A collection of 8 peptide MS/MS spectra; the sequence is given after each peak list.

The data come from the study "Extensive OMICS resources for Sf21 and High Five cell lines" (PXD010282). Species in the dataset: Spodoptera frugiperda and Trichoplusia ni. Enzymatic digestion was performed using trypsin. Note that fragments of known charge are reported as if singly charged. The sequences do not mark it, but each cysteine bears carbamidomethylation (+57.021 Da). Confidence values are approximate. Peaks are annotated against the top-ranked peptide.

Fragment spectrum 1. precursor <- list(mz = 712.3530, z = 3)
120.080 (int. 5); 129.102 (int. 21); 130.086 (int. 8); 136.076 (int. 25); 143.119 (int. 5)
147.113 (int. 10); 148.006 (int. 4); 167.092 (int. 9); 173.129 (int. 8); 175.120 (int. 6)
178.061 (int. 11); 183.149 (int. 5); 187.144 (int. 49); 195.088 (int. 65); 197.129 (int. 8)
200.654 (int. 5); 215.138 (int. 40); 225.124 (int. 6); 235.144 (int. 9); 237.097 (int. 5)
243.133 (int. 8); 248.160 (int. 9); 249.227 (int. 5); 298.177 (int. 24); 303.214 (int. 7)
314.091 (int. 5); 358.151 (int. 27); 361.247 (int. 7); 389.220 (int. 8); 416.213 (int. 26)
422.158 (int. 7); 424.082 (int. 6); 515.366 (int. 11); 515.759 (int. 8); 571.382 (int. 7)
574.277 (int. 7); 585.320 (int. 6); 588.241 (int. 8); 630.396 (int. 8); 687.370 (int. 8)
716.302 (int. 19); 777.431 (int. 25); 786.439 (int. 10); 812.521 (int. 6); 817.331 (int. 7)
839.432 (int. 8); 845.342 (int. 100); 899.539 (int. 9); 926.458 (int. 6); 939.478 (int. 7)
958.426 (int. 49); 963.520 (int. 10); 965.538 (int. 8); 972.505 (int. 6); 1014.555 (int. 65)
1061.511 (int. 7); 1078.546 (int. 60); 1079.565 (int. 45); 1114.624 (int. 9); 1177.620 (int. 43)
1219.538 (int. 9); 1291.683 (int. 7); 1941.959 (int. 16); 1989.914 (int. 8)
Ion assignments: b8 (845.34), b2 (195.09), y9-CH4SO (1014.56), y9 (1078.55), b9 (958.43), y10 (1177.62), int. EL-CO (215.14), b3 (358.15), Imm-Y (136.08), y6 (777.43), y1-H2O (129.10), b7 (716.30), y4 (515.37), y8 (963.52), y1 (147.11), a2 (167.09), y6++ (389.22), y5 (630.40), b5 (588.24), y1-NH3 (130.09), int. EL (243.13), y2 (303.21), int. EL-H2O (225.12)
Top candidate: GHYTEGAELVDSVM(+15.99)DVIRK
Reliability: near certain, 99%
Formula: C91H147N25O32S
Monoisotopic mass: 2134.0365 Da
Precursor error: +0.3 ppm

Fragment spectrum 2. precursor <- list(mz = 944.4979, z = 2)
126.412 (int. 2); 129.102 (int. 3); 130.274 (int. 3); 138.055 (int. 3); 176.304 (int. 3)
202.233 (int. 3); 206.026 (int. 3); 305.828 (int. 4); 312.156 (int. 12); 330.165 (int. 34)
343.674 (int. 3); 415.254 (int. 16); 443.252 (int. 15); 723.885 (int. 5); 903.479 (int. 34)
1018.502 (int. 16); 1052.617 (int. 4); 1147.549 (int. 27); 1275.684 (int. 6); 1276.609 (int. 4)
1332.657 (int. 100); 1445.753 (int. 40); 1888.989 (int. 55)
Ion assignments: y12 (1332.66), y13 (1445.75), y8 (903.48), b3 (330.17), y10 (1147.55), y9 (1018.50), a4 (415.25), b4 (443.25), b3-H2O (312.16)
Top candidate: ITDIIGKEDGLGVECLR
Reliability: very likely, 90%
Formula: C80H138N22O28S
Monoisotopic mass: 1886.9772 Da
Precursor error: +2.2 ppm

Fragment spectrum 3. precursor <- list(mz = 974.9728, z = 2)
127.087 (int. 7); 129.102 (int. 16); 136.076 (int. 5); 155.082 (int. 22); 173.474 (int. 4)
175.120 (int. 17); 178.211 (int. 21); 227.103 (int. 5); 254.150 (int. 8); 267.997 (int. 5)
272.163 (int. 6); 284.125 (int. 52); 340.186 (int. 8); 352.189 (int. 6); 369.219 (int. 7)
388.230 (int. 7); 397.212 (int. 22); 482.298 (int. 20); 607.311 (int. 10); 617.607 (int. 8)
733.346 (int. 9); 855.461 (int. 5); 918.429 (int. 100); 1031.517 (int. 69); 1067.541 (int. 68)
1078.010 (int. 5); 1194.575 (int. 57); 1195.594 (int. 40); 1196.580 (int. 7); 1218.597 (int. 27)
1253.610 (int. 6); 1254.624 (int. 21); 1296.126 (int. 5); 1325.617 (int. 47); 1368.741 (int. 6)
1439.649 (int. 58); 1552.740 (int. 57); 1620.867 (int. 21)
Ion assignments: b8 (918.43), b9 (1031.52), y12 (1439.65), y10 (1194.58), y13 (1552.74), b3 (284.13), y11 (1325.62), b2 (155.08), b4 (397.21), y1 (175.12), b6-NH3 (607.31), y6 (733.35), int. PEL (340.19), y3 (388.23), a2 (127.09), int. PE (227.10), Imm-Y (136.08)
Top candidate: GPELLNMYIGQSEENVR
Reliability: near certain, 99%
Formula: C83H133N23O29S
Monoisotopic mass: 1947.9360 Da
Precursor error: -2.6 ppm

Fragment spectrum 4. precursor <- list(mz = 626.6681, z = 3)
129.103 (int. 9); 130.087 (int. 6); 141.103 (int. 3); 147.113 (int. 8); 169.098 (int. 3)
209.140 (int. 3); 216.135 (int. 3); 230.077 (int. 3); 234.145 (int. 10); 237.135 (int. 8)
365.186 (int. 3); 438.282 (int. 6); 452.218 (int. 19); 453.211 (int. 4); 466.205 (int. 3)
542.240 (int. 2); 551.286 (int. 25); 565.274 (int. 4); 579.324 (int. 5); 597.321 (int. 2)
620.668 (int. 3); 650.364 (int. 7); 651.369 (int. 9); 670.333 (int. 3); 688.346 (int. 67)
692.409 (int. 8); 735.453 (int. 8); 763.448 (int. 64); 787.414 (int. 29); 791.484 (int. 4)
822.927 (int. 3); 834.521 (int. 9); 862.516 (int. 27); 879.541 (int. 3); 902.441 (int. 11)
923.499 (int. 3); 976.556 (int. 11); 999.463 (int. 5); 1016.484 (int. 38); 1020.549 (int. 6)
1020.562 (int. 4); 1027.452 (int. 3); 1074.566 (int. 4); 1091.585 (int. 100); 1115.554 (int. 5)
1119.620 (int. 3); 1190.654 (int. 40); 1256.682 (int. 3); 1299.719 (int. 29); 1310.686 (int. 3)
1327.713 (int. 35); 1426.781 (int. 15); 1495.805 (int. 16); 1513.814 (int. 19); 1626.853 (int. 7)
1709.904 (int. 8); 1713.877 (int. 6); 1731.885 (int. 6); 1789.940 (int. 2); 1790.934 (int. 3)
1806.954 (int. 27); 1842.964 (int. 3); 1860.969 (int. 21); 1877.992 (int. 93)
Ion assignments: b10 (1091.59), precursor (1877.99), y6 (688.35), b7 (763.45), b11 (1190.65), y9 (1016.48), b12 (1327.71), y7 (787.41), a12 (1299.72), b8 (862.52), y16 (1806.95), y5 (551.29), y4 (452.22), b14 (1513.81), b14-H2O (1495.81), b13 (1426.78), b9 (976.56), y8 (902.44), y2 (234.15), a8 (834.52), y1-H2O (129.10), int. PIRPDL (692.41), y1 (147.11), int. VH (237.14), a7 (735.45), y15 (1709.90), b15-H2O (1626.85), b6 (650.36), b16-H2O (1713.88), y1-NH3 (130.09), b16 (1731.89), b4 (438.28), int. PIRPD (579.32), y10 (1115.55), y9-NH3 (999.46), b10-NH3 (1074.57), int. NDVH (466.21), y3 (365.19), b15++ (822.93), b12-NH3 (1310.69), y2-H2O (216.14), int. ND (230.08), y16-NH3 isotope (1790.93), a2 (141.10), int. VH-CO (209.14), precursor-H2O+++ (620.67), y6-H2O (670.33), b2 (169.10), y16-NH3 (1789.94)
Top candidate: APIRPDLVNDVHVSMSK
Reliability: near certain, 99%
Formula: C81H136N24O25S
Monoisotopic mass: 1876.9829 Da
Precursor error: -0.2 ppm

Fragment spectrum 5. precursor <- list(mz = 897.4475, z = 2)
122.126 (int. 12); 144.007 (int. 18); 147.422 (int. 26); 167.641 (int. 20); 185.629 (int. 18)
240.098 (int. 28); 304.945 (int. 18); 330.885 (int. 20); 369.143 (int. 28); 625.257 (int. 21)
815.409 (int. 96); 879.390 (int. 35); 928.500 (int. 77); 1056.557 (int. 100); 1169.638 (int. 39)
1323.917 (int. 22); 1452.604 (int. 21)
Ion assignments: y8 (1056.56), y6 (815.41), y7 (928.50), y9 (1169.64), b3 (369.14), b2 (240.10), b5 (625.26)
Top candidate: (-17.03)-QQEQQIQLQQQQQR
Reliability: very likely, 90%
Formula: C73H120N26O27
Monoisotopic mass: 1792.8816 Da
Precursor error: -0.7 ppm

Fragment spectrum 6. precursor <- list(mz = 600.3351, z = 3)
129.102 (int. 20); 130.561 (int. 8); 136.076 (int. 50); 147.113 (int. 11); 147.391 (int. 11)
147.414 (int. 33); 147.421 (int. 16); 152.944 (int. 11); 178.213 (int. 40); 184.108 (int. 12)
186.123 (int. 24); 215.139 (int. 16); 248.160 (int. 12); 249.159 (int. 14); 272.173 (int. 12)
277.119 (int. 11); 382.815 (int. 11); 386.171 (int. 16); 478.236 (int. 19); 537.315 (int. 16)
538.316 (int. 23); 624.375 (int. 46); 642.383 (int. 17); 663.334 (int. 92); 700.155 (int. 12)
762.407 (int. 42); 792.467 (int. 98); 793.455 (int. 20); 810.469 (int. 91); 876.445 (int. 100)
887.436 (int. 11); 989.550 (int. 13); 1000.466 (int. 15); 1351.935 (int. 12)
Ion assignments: y8 (876.45), b8-H2O (792.47), y6 (663.33), b8 (810.47), b6-H2O (624.38), y7 (762.41), y15+++ (538.32), y1-H2O (129.10), b8-NH3 (793.46), b6 (642.38), int. TL (215.14), y2 (248.16), y1 (147.11)
Top candidate: EGTLKIPAINVNDSVTK
Reliability: very likely, 90%
Formula: C78H135N21O27
Monoisotopic mass: 1797.9836 Da
Precursor error: -0.1 ppm

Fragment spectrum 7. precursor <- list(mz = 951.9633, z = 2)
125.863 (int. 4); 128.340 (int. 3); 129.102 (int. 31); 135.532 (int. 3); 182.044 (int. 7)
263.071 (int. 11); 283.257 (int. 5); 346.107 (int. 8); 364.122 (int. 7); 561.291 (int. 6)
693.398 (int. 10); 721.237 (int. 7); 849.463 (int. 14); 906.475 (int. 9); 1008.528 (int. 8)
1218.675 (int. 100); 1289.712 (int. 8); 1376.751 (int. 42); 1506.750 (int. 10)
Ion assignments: y10 (1218.68), y12 (1376.75), b2 (263.07), y5 (693.40), y8 (1008.53), b3-H2O (346.11), y11 (1289.71), b3 (364.12)
Top candidate: DM(+15.99)TYSAPITVDIEYIR
Reliability: very likely, 90%
Formula: C84H131N19O29S
Monoisotopic mass: 1901.9081 Da
Precursor error: +2.1 ppm

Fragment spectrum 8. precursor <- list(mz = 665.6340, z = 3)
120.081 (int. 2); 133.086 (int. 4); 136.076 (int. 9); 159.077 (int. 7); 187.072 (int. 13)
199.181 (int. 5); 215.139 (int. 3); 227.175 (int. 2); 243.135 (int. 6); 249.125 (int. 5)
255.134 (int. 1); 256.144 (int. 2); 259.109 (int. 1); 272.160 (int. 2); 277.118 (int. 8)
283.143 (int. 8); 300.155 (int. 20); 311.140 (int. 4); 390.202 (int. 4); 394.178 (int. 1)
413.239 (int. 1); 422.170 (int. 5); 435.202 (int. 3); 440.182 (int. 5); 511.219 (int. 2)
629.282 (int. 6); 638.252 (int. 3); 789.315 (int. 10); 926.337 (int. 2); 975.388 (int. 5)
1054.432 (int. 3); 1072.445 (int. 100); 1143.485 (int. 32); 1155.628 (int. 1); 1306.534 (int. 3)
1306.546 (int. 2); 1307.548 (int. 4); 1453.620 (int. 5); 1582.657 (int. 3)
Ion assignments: y8 (1072.45), y9 (1143.49), b3 (300.16), b2 (187.07), y6 (789.32), Imm-Y (136.08), int. FY-CO (283.14), int. EF (277.12), a2 (159.08), int. IE (243.14), y5 (629.28), y11 (1453.62), int. EF-CO (249.13), y7 (975.39), int. EFY-H2O (422.17), int. EFY (440.18), int. LI-CO (199.18), int. IEF (390.20), int. FY (311.14), y3 (435.20), y12 (1582.66), int. IE-CO (215.14), int. PWCGH (638.25), a3 (272.16), int. LI (227.18), Imm-F (120.08), int. EFYA (511.22), y10 (1306.55), b4 (413.24), int. EF-H2O (259.11)
Top candidate: DALIEFYAPWCGHCQK
Reliability: near certain, 99%
Formula: C90H127N23O25S2
Monoisotopic mass: 1993.8815 Da
Precursor error: -0.7 ppm